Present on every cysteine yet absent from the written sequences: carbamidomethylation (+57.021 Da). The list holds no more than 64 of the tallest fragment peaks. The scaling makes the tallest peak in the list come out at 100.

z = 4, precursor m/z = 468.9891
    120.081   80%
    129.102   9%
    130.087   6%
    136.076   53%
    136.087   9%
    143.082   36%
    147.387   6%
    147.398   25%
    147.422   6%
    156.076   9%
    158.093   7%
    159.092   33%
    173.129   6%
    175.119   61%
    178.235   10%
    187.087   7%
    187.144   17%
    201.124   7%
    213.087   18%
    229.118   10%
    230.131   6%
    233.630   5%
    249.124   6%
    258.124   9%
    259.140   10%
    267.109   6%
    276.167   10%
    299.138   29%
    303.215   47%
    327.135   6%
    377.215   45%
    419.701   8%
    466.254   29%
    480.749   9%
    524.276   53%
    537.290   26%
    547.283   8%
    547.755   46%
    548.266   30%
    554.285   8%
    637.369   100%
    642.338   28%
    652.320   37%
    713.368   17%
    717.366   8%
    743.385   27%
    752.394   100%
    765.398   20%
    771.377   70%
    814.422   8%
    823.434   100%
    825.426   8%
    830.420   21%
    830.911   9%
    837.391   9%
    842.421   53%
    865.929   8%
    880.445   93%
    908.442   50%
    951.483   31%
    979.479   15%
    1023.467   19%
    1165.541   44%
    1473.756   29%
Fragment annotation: 175.119 [y(1)], 276.167 [y(2)], 377.215 [y(3)], 637.369 [y(5)], 752.394 [y(6)], 823.434 [y(7)], 480.749 [y(8)²⁺], 1473.756 [y(12)], 830.420 [y(13)²⁺], 865.929 [y(14)²⁺], 143.082 [b(2)], 158.093 [y(1)-NH3], 259.140 [y(2)-NH3], 201.124 [internal DL-CO], 229.118 [internal DL], 230.131 [internal AW-CO], 249.124 [internal FT], 258.124 [internal AW], 267.109 [internal EH], 120.081 [Imm-F], 159.092 [Imm-W]
Leading candidate: AAAWIRDEHADLFTTR - confident
Chemical formula: C83H125N25O25; Calculated mass: 1871.9278 Da; Mass error: -0.3 ppm; Share of listed intensity explained: 40%; Bond coverage: 10 of 15; Taxon: Trichoplusia ni; Measured neutral mass: 1871.927 Da; Stretches of unproven order: I5-E8, L12-F13

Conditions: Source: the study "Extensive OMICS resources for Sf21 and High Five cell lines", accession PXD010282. Organisms in this study: Spodoptera frugiperda and Trichoplusia ni. The sample: strain: High Five; material: cells; extract: tryptic peptides, high pH reversed-phase prefractionated; method: MaxQuant Andromeda peak list, HCD FTMS. The protein sample was treated with trypsin for digestion. Note that fragments of known charge are reported as if singly charged.